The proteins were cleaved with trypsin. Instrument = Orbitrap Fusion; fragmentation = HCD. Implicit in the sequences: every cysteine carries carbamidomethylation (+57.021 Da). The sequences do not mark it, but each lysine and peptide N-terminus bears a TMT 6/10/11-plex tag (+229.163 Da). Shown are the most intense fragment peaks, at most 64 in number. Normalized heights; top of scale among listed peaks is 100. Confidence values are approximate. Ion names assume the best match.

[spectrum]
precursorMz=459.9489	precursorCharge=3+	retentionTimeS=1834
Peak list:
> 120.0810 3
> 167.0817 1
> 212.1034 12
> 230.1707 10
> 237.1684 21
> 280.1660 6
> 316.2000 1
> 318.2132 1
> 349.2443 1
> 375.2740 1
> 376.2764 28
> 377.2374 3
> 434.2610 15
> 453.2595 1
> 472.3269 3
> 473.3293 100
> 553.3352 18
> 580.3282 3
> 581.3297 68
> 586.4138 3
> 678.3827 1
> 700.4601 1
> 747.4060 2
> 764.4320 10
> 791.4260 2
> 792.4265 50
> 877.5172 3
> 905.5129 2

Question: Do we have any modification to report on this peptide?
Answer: Nope.

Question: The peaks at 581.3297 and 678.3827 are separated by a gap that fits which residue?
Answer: Measured gap 97.0530 versus residue mass 97.0528: a match to proline (P).

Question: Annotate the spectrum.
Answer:
imm(F): 120.0810
int. PN: 212.1034
tag ion: 230.1707
y2²⁺: 237.1684
a1: 349.2443
y1: 376.2764
b1: 377.2374
b2: 434.2610
y2: 473.3293
a3: 553.3352
b3: 581.3297
y3: 586.4138
b4: 678.3827
y4: 700.4601
a5: 764.4320
b5: 792.4265
a6: 877.5172
b6: 905.5129

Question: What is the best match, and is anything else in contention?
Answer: FGFPNLPK
Match probability: 0.99

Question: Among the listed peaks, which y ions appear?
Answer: y1, y2, y3 and y4.

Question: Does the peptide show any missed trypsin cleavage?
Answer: None.

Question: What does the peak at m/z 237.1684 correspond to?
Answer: m/z 237.1684 is labelled y2²⁺, which refers to the last 2 residues (PK), charge 2+.

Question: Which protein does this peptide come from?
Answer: ABC transporter domain-containing protein (CHLRE_14g618400v5, A0A2K3CXR7), residues 386 to 393.